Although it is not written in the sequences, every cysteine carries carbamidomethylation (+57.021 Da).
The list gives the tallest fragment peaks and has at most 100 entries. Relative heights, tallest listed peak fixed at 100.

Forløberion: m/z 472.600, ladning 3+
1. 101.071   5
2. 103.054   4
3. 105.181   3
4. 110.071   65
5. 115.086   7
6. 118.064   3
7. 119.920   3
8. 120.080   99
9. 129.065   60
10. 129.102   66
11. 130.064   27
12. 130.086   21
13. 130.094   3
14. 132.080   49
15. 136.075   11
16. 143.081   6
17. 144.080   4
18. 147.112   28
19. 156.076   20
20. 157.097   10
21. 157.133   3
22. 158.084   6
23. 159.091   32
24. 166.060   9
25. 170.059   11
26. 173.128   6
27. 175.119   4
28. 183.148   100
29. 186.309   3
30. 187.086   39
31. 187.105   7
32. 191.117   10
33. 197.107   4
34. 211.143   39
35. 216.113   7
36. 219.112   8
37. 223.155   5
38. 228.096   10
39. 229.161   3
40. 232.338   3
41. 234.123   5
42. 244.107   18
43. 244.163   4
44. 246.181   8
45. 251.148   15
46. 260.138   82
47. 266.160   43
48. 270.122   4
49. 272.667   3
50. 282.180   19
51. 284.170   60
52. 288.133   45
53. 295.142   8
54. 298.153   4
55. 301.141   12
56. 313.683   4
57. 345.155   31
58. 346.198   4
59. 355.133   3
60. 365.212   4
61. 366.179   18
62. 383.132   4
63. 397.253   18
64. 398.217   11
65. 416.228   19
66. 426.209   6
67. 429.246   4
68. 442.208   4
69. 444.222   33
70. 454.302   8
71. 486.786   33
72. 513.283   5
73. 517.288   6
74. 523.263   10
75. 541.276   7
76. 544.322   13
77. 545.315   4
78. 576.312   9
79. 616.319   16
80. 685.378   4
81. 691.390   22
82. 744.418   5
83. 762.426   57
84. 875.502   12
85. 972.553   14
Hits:
  TWGVPIAFFIHK (near certain)
Modified residues: none
Formula: C72H102N16O14
Calculated mass: 1414.7761 Da
Matched intensity: 73%
Backbone bonds with an ion: 10 of 11
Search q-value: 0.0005
Neutral mass: 1414.778 Da
Order not shown by the fragments: T1-W2
Peak assignments:
* 183.148 = internal PI-CO
* 120.080 = Imm-F
* 260.138 = a2
* 129.102 = y1-H2O
* 110.071 = Imm-H
* 284.170 = y2
* 762.426 = y6
* 288.133 = b2
* 266.160 = y2-H2O
* 211.143 = internal PI
* 486.786 = y8++
* 444.222 = b4
* 159.091 = Imm-W
* 345.155 = b3
* 147.112 = y1
* 691.390 = y5
* 130.086 = y1-NH3
* 416.228 = a4
* 282.180 = internal PIA
* 244.107 = internal WG
* 397.253 = y3
* 366.179 = internal AFF
* 251.148 = internal IH
* 972.553 = y8
* 544.322 = y4
* 875.502 = y7
* 398.217 = internal FIH
* 191.117 = internal AF-CO
* 523.263 = b5-H2O
* 157.097 = internal GV
* 576.312 = internal PIAFF
* 219.112 = internal AF
* 295.142 = internal FF
* 541.276 = b5
* 216.113 = internal WG-CO
* 426.209 = b4-H2O
* 513.283 = a5
* 223.155 = internal IH-CO
* 346.198 = y5++
* 270.122 = b2-H2O
* 429.246 = internal PIAF
* 272.667 = y4++

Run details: Digestion was done with trypsin. How were the spectra acquired? On Q Exactive, using HCD.